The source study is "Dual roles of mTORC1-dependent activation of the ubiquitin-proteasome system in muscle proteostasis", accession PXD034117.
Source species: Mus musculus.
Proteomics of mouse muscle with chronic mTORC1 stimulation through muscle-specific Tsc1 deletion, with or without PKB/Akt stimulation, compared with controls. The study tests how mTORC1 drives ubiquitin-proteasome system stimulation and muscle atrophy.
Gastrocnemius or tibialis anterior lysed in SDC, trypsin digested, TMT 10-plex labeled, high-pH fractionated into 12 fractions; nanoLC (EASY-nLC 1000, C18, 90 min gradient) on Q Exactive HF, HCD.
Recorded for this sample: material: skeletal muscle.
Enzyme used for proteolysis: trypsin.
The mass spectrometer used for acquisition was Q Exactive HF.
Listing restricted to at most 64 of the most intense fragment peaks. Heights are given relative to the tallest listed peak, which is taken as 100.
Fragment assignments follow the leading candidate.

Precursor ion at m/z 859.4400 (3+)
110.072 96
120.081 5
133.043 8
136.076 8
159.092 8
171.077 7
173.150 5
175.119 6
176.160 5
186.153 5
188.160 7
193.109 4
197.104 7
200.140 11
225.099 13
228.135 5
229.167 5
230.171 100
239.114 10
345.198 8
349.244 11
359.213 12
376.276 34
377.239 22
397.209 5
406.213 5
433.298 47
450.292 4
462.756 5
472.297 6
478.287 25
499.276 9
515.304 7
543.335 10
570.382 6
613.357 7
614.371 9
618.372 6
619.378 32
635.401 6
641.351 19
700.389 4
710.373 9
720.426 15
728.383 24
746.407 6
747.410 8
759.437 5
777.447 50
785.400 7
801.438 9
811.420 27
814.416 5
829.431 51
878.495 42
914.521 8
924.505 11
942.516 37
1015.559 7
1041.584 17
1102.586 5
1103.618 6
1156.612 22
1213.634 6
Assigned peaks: 110.072: Imm-H, 120.081: Imm-F, 133.043: Imm-C(cam), 136.076: Imm-Y, 159.092: Imm-W, 197.104: SH-CO internal, 225.099: SH internal, 230.171: whole tag, 239.114: HT internal, 349.244: a1+, 376.276: y1+, 377.239: b1+, 433.298: y2+, 450.292: a2+, 478.287: b2+, 499.276: y7-H2O++, 613.357: a3+, 619.378: y3+, 641.351: b3+, 700.389: a4+, 710.373: b4-H2O+, 720.426: y4+, 728.383: b4+, 759.437: y5-H2O+, 777.447: y5+, 801.438: a5+, 811.420: b5-H2O+, 829.431: b5+, 878.495: y6+, 914.521: a6+, 924.505: b6-H2O+, 942.516: b6+, 1015.559: y7+, 1041.584: b7+, 1102.586: y8+, 1156.612: b8+, 1213.634: b9+
Sequence: (+229.16)-FTYSTLVDGC(+57.02)TSHTGTWGK(+229.16) 99%
Modified residues: a TMT 6/10/11-plex tag on the N-terminus, carbamidomethylation on C10 and a TMT 6/10/11-plex tag on K19; Calculated monoisotopic mass: 2575.2783 Da; Mass error: +7.7 ppm; Share of listed intensity explained: 82%; Bonds covered: 17 of 18; Protein's organism: Mus musculus; Precursor neutral mass: 2575.298 Da